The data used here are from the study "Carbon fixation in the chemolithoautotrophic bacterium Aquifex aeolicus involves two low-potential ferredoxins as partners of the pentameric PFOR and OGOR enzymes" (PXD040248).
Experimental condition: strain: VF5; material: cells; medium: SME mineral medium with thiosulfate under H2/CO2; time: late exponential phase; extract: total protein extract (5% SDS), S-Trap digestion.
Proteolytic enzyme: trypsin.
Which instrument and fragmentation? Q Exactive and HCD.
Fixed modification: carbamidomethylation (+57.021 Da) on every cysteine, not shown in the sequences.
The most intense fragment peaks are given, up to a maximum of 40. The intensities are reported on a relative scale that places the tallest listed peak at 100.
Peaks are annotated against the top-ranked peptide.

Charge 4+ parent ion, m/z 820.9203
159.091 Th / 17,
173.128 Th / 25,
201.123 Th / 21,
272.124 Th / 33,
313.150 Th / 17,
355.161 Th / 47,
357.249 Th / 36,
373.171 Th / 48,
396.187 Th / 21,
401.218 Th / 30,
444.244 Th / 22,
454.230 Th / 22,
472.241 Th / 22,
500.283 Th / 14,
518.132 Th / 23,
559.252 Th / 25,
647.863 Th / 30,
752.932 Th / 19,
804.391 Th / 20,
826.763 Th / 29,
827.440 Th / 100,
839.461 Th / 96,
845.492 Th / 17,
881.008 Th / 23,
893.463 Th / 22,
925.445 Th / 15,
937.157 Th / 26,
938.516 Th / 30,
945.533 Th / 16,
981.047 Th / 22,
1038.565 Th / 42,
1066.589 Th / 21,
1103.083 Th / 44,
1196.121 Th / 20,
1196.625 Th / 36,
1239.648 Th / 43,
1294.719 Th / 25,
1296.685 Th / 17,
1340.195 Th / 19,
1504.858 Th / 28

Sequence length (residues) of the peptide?
31 amino acid residues.

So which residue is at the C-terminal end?
Lysine, symbol K.

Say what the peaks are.
y8	827.44
b4	373.17
b4-H2O	355.16
y21 2+	1103.08
y23 2+	1239.65
y20 2+	1038.57
y22 2+ 13C	1196.63
y3	357.25
b3	272.12
y9-NH3	938.52
y12 2+	647.86
y23 3+	826.76
y14	1504.86
y26 3+	937.16
TV-CO internal	173.13
y12	1294.72
y17 2+	881.01
y19 2+	981.05
b5-H2O	454.23
a5	444.24
y25 3+	893.46
b5	472.24
TV internal	201.12
y22 2+	1196.12
y14 2+	752.93
y16 2+	845.49
immonium W	159.09
y18 2+	945.53

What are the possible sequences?
VGDTVMSISWEDAEAGKPLPEIKPGNAMPLK (almost certain, 99%)

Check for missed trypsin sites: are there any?
No missed sites.

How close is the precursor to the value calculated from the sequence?
The calculated m/z comes out at 820.9203, for an error of 0.0 ppm.

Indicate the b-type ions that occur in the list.
b3, b4 and b5.

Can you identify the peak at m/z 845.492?
m/z: 845.492 | Ion: y16 2+ | Description: the last 16 residues (GKPLPEIKPGNAMPLK), charge 2+